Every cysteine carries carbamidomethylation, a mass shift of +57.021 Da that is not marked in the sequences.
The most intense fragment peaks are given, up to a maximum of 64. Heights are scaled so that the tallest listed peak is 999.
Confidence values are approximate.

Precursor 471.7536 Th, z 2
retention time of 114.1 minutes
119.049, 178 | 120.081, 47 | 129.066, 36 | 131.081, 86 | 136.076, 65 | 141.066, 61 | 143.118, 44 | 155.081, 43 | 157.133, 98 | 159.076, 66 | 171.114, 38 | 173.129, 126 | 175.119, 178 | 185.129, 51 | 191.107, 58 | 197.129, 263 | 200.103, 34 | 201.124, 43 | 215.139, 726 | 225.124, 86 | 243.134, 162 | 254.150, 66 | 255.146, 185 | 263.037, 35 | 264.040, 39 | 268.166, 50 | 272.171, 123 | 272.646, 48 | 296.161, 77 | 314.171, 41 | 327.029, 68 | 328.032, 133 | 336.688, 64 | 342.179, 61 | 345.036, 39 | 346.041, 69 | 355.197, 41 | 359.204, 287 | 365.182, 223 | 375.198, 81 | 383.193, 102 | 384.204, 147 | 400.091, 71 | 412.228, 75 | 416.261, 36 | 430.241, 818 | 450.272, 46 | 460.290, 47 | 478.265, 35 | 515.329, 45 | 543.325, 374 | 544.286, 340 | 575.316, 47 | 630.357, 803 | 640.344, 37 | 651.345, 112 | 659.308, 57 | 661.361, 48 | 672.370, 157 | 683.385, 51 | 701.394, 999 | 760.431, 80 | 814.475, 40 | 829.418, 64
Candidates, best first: {"LGLDPANSR": 0.90}
Formula: C39H67N13O14; Error: -0.4 ppm; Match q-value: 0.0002; Protein's organism: Mycobacterium tuberculosis; Measured neutral mass: 941.493 Da
Annotation: 175.119: y1, 544.286: y5, 272.646: y5²⁺, 659.308: y6, 829.418: y8, 171.114: b2, 478.265: b5-H2O, 143.118: a2
Likely interfering peptide: ELASLASPR [z=2] - 243.134: b2, 272.171: y2, 314.171: b3, 359.204: y3, 430.241: y4, 543.325: y5, 630.357: y6, 701.394: y7, 814.475: y8

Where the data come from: The sample was sourced from Mycobacterium tuberculosis H37Rv. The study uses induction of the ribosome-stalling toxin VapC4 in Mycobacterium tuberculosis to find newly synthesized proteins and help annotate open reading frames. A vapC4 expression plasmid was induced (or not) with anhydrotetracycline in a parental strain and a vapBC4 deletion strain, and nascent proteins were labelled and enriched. Proteolysis was carried out with trypsin. These spectra were measured on Orbitrap Eclipse.